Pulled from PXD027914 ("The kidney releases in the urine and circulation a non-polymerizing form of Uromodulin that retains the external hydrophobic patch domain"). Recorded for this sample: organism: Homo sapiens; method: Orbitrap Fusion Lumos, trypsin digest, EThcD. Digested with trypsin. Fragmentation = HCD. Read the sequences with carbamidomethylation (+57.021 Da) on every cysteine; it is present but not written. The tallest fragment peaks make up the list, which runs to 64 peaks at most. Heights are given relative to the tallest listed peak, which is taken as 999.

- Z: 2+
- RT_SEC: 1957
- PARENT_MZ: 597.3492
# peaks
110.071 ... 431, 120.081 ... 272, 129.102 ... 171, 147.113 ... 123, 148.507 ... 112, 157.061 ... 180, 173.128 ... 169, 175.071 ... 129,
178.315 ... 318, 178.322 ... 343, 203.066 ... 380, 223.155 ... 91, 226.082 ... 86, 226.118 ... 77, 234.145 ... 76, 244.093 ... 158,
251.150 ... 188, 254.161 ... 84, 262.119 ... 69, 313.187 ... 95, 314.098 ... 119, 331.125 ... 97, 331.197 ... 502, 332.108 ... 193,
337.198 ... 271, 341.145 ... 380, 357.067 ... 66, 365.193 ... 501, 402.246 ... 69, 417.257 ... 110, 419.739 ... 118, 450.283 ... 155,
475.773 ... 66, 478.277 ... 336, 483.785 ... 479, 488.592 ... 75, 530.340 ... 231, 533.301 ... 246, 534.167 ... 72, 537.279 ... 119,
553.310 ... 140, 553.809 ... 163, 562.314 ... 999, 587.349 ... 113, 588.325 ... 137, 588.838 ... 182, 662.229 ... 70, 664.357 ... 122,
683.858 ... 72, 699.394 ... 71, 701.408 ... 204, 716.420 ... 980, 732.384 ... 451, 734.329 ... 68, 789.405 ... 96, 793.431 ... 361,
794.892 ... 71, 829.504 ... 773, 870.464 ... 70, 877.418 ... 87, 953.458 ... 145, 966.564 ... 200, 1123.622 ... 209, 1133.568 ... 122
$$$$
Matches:
1. GGIHLWINRK, 99%
Formula: C55H88N18O12; Mass error: +0.8 ppm; Bond coverage: 6 of 9; Order taken from the database: G1-I3, N8-R9
Labelled peaks: 110.071 immonium H | 129.102 y1-H2O | 147.113 y1 | 337.198 a4 | 365.193 b4 | 417.257 y3 | 450.283 a5 | 478.277 b5 | 483.785 y7++ | 530.340 y4 | 588.838 parent-NH3++ | 664.357 b6 | 699.394 y5-NH3 | 716.420 y5 | 829.504 y6 | 966.564 y7